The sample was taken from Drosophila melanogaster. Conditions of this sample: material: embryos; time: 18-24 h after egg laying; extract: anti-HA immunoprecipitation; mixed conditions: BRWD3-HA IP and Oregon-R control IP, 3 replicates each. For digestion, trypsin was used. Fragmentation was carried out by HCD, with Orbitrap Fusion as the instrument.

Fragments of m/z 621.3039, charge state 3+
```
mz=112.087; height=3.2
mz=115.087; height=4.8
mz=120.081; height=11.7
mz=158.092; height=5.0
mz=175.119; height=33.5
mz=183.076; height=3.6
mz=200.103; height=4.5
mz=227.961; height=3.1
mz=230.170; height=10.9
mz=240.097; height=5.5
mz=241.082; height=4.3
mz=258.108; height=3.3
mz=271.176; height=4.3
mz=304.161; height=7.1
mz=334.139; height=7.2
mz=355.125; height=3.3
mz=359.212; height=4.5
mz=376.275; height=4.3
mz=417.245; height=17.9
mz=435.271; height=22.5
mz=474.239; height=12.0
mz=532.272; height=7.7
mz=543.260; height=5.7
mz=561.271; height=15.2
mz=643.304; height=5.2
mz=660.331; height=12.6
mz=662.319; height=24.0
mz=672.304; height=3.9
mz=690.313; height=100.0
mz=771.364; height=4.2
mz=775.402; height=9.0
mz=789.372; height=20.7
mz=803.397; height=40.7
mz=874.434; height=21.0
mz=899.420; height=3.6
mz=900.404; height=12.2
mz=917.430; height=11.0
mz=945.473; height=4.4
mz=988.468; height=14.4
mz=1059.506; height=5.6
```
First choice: (tmt)-EDSELAAQEQDLER
Estimated probability: 99%
Runners-up: none close
Modified residues: a TMT 6/10/11-plex tag on the N-terminus | Molecular formula: C73[13C]4H125N20[15N]O32 | Theoretical neutral mass: 1860.8904 Da | Error: -0.3 ppm | Matched intensity: 86% | Protein match: Protein nemuri (nur, Q8IP68) | Residues: 48-61 | Protein's organism: Drosophila melanogaster | Observed mass: 1860.890 Da | Residues the ladder does not order: none
Peaks accounted for: 175.119: y1; 304.161: y2; 417.245: y3; 532.272: y4; 660.331: y5; 789.372: y6; 917.430: y7; 988.468: y8; 1059.506: y9; 359.212: b1; 474.239: b2; 561.271: b3; 690.313: b4; 803.397: b5; 874.434: b6; 945.473: b7; 158.092: y1-NH3; 643.304: y5-NH3; 771.364: y6-H2O; 899.420: y7-H2O; 900.404: y7-NH3; 543.260: b3-H2O; 672.304: b4-H2O; 662.319: a4; 775.402: a5; 200.103: int AQ; 240.097: int QE-H2O; 258.108: int QE; 112.087: Imm-R-NH3; 230.170: intact tag